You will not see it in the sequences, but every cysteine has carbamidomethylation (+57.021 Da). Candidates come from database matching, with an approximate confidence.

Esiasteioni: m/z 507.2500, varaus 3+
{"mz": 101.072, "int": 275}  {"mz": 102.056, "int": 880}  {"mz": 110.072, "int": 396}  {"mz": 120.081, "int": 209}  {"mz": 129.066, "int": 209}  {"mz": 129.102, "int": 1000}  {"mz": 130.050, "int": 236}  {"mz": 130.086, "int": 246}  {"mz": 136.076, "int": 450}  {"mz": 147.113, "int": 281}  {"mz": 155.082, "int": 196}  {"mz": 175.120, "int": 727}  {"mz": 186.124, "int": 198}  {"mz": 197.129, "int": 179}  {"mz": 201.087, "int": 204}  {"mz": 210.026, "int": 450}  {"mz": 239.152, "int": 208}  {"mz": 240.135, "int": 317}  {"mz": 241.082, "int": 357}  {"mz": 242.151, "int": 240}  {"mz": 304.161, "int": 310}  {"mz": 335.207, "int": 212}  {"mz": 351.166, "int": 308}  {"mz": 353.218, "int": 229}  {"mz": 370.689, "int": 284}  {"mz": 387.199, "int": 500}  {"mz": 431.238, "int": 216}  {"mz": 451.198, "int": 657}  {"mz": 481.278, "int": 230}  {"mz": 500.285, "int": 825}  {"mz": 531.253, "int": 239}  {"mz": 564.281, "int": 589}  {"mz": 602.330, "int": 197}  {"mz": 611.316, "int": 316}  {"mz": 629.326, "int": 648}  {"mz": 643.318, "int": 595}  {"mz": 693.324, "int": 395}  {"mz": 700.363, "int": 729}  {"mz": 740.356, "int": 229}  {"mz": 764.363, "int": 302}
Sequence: QKLQEEAEIM(ox)ER
ID confidence: 0.99
Competing matches: none close
Molecular formula: C62H106N18O24S
Mass error: -4.4 ppm
Residues whose order the peaks leave open: Q1-E6
Annotation: 101.072: a1; 102.056: imm. E; 120.081: b2-H2O^2+; 175.120: y1; 239.152: b2-H2O; 240.135: b2-NH3; 304.161: y2; 353.218: b3-NH3; 387.199: y3-CH4SO; 451.198: y3; 481.278: b4-NH3; 500.285: y4-CH4SO; 564.281: y4; 629.326: y5-CH4SO; 693.324: y5; 700.363: y6-CH4SO; 764.363: y6

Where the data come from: The sample analysed here came from Homo sapiens. Conditions of this sample: material: ejaculated spermatozoa. Digestion protease: trypsin. For these spectra the fragmentation method was HCD.